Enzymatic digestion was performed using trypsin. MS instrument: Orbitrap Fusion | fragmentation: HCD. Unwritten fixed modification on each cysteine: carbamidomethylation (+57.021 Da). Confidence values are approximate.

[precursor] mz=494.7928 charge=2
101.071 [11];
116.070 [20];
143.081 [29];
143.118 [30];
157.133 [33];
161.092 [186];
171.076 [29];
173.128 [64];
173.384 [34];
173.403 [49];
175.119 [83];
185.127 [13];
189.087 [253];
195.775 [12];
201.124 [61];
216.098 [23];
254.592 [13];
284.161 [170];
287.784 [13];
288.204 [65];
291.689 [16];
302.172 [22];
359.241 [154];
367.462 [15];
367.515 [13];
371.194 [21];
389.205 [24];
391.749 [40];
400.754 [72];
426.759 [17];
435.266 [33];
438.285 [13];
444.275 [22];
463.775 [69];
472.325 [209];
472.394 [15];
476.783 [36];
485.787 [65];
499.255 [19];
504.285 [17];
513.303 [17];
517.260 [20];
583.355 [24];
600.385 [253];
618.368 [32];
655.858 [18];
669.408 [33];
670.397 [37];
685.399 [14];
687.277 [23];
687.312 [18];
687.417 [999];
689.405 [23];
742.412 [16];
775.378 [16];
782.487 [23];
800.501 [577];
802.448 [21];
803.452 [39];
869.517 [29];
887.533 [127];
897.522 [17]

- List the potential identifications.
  {"TSLSQLALR": "99%"}

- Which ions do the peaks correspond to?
  687.417,y6
800.501,y7
189.087,b2
600.385,y5
472.325,y4
161.092,a2
284.161,b3-H2O
359.241,y3
887.533,y8
175.119,y1
400.754,y7++
288.204,y2
485.787,prec-H2O++
173.128,int. SL-CO
201.124,int. SL
391.749,y7-H2O++
157.133,int. LA-CO
435.266,y8-H2O++
669.408,y6-H2O
171.076,b2-H2O
869.517,y8-H2O
583.355,y5-NH3
389.205,b4
782.487,y7-H2O
216.098,int. SQ
302.172,b3
444.275,y8++
371.194,b4-H2O
517.260,b5
499.255,b5-H2O
185.127,int. LA
101.071,Q immonium

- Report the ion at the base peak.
  The identity of the m/z 687.417 peak is y6: the last 6 residues (SQLALR), charge 1+.

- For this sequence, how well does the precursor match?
  The mass error is -0.2 ppm, as the calculated m/z is 494.7929.